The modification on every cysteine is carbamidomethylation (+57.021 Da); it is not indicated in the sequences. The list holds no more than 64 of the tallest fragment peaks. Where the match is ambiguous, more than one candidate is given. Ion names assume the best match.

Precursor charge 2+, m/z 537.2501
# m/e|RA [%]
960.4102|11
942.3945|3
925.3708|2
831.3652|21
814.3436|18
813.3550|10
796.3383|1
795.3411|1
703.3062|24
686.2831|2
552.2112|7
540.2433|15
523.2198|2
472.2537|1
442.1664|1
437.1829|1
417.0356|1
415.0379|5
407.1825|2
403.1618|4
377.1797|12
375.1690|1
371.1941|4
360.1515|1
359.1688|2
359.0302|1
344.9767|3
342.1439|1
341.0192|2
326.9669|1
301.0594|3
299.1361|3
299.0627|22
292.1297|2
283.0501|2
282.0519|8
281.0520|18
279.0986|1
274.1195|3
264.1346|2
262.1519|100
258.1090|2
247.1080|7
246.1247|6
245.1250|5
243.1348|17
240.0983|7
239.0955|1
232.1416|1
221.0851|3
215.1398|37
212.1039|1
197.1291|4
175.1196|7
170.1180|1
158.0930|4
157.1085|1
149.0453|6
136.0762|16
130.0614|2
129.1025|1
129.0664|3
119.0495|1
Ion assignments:
mz,ion
136.0762,imm Y
157.1085,y1-H2O
158.0930,y1-NH3
175.1196,y1
215.1398,a2
240.0983,int EQ-H2O
243.1348,b2
245.1250,y2-NH3
258.1090,int EQ
262.1519,y2
264.1346,int QY-CO
279.0986,int YD
292.1297,int QY
359.1688,y3-H2O
360.1515,y3-NH3
371.1941,b3
377.1797,y3
407.1825,y6-H2O++
523.2198,y4-NH3
540.2433,y4
686.2831,y5-NH3
703.3062,y5
813.3550,y6-H2O
814.3436,y6-NH3
831.3652,y6
942.3945,y7-H2O
960.4102,y7
ID: IEQYYDSR
Estimated confidence: confident
PTMs: none
Theoretical neutral mass: 1072.4825 Da
Matched intensity: 71%
Bonds covered: 7 of 7
Protein match: TBC1 domain family member 22B (TBC1D22B, Q9NU19)
Organism: Homo sapiens
Measured neutral mass: 1072.486 Da
Stretches of unproven order: none

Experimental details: The origin of the sample is Homo sapiens. Method used for fragmentation: HCD.